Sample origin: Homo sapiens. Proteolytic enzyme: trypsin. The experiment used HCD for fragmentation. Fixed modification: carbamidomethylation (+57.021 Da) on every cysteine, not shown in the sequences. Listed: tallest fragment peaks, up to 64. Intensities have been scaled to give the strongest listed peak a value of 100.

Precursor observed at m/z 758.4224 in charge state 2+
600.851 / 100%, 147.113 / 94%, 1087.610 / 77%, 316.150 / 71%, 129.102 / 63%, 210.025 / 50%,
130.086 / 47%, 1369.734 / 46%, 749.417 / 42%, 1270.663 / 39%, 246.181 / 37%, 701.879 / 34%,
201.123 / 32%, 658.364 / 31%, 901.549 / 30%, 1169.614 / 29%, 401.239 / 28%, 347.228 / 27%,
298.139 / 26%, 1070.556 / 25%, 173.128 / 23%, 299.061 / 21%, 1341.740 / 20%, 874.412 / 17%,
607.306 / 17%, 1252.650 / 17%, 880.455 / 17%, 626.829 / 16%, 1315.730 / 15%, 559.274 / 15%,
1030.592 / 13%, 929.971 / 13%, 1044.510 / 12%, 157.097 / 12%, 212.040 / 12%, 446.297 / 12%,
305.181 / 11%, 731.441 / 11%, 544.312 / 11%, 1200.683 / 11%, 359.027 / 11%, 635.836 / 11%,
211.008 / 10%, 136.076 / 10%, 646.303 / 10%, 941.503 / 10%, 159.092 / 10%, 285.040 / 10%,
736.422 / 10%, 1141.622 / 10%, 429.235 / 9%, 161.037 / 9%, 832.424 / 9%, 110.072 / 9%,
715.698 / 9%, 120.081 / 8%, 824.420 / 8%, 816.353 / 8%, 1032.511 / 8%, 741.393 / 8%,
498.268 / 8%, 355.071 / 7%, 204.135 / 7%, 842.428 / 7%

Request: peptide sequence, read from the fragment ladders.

Charge 2+ and m/z 758.4224 put the neutral mass of the precursor at 1514.830 Da.

y series, C-terminal end first, starting from the mass of water plus a proton (19.018):
y1 147.113: +128.095 = K
y2 246.181: +99.068 = V
y3 347.228: +101.047 = T
y4 446.297: +99.069 = V
y6 731.441: +285.144 = a gap consistent with E + R, or V + W
y8 901.549: +170.108 = a gap consistent with A + V, or G + L/I
y9 1030.592: +129.043 = E
y10 1087.610: +57.018 = G
y11 1200.683: +113.073 = L/I
Step from the last y ion to MH+: 315.15 = unidentified residues

b-ion series, N-terminus onward, starting at 1.007 (a proton):
b2 201.123: +200.116 = a gap consistent with L/I + S, or T + V
b3 316.150: +115.027 = D
b4 429.235: +113.085 = L/I
b ion 941.503: +512.268 = unidentified residues
b ion 1070.556: +129.053 = E
b ion 1169.614: +99.058 = V
b ion 1270.663: +101.049 = T
b ion 1369.734: +99.071 = V
Difference between MH+ less water and the last b ion: 128.09 = K

Across the two ladders, b 941.503 to the complement of y 731.441: 156.10 = R

What the steps support is <gap 200.116>DLGE<gap 170.108>REVTVK; they leave the rest open. I and L are not distinguished.

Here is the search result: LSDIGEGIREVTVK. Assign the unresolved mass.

200.116 = LS (calculated 200.116)
170.108 = GI (calculated 170.106)
The whole peptide comes to 1514.830 Da, against 1514.830 measured.

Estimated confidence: confident, 99%
Annotated peaks:
| m/z | ion |
|---|---|
| 147.113 | y1 +K |
| 246.181 | y2 +V |
| 347.228 | y3 +T |
| 446.297 | y4 +V |
| 731.441 | y6 +RE |
| 901.549 | y8 +GI |
| 1030.592 | y9 +E |
| 1087.610 | y10 +G |
| 544.312 | y10 2+ |
| 1200.683 | y11 +I |
| 600.851 | y11 2+ |
| 1315.730 | y12 +D |
| 658.364 | y12 2+ |
| 701.879 | y13 2+ +S |
| 201.123 | b2 +LS |
| 316.150 | b3 +D |
| 429.235 | b4 +I |
| 941.503 | b9 |
| 1070.556 | b10 +E |
| 1169.614 | b11 +V |
| 1270.663 | b12 +T |
| 635.836 | b12 2+ |
| 1369.734 | b13 +V |
| 129.102 | y1-H2O |
| 130.086 | y1-NH3 |
| 298.139 | b3-H2O |
| 1252.650 | b12-H2O |
| 626.829 | b12-H2O 2+ |
| 173.128 | a2 |
| 401.239 | a4 |
| 1141.622 | a11 |
| 1341.740 | a13 |
| 749.417 | p-H2O 2+ |